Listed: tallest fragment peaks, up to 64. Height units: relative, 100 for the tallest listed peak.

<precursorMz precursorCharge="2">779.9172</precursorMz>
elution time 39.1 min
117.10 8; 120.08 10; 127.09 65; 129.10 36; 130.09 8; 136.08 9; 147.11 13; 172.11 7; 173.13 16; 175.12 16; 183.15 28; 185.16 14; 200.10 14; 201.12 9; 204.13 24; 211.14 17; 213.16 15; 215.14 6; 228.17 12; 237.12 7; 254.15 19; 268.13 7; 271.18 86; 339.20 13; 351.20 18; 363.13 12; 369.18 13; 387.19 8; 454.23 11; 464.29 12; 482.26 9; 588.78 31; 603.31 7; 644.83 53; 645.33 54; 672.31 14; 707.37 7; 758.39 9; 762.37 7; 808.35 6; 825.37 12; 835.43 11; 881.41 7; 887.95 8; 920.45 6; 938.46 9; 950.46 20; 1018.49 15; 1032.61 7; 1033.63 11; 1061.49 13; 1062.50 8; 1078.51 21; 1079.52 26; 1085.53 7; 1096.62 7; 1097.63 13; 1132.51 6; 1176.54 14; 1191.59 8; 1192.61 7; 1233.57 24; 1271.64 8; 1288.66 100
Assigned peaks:
Imm-F 120.08
y1-H2O 129.10
y1-NH3 130.09
y1 147.11
y2 204.13
b2-NH3 254.15
b2 271.18
int PLQ 339.20
y3 351.20
y4 464.29
y11(2+) 644.83
y11(2+) isotope 645.33
y6 707.37
y7 835.43
y8 950.46
y9-NH3 1061.49
y9 1078.51
y9 isotope 1079.52
y10 1191.59
y11-NH3 1271.64
y11 1288.66
Candidate: VK(+43.01)PLQDQNELFGK (confidence 85%)
Monoisotopic mass: 1557.8151 Da
Precursor error: +3.0 ppm
Intensity explained: 51%
Bond coverage: 10 of 12
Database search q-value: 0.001
Neutral mass: 1557.820 Da
Residues whose order the peaks leave open: V1-K2, N8-E9

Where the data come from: Derived from Homo sapiens. Recorded for this sample: treatment: bait: biotinylated LINC00955 RNA probe. The digest was prepared with trypsin. Spectra were recorded on Q Exactive HF using HCD fragmentation.